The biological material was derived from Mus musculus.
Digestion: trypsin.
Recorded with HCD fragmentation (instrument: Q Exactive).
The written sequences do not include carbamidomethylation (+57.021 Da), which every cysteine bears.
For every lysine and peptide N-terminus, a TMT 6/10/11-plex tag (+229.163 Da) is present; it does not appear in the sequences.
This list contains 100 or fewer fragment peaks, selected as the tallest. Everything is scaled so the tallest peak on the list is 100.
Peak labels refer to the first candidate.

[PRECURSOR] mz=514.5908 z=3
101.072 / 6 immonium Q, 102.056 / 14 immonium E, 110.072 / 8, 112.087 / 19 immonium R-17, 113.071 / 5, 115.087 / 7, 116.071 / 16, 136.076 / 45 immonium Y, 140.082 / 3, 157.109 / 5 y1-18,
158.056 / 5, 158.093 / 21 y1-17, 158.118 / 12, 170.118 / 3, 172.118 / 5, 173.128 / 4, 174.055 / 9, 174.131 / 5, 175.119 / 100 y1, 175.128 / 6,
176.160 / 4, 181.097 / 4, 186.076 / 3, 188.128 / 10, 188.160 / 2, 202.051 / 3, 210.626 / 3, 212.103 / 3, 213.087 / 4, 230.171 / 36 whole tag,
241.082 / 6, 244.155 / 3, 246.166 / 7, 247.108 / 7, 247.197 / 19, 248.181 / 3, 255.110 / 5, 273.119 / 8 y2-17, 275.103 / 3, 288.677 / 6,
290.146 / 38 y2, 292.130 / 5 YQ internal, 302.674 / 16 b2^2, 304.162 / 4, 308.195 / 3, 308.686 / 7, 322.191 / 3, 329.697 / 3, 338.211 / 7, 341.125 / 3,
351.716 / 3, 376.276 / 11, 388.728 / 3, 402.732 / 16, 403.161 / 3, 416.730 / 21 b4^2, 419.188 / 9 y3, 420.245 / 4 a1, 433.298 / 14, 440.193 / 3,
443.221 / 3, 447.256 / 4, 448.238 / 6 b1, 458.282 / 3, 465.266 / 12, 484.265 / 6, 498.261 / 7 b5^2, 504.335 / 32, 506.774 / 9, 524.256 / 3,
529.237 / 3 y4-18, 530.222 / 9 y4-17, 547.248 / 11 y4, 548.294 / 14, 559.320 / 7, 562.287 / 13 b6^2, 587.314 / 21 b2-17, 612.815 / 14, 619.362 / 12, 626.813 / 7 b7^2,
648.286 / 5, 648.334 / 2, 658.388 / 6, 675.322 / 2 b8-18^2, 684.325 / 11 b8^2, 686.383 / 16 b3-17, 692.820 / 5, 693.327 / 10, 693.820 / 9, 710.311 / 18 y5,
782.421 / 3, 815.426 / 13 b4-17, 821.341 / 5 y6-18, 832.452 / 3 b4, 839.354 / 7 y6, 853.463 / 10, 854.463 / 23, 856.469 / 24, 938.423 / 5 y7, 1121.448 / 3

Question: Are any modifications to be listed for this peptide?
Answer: Yes, this peptide carries dioxidation on W1.

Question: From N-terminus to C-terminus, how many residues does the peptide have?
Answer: Length: 9 residues.

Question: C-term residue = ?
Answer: Arginine [R].

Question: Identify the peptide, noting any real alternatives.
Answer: {"W[Dioxidation]RVEYQEDR": "90%"}

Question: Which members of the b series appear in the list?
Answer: b1, b2, b4, b5, b6, b7 and b8.

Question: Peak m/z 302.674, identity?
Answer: m/z: 302.674 | Ion: b2^2 | Description: the first 2 residues (WR), charge 2+

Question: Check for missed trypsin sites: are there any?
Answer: 1 in total, after R2.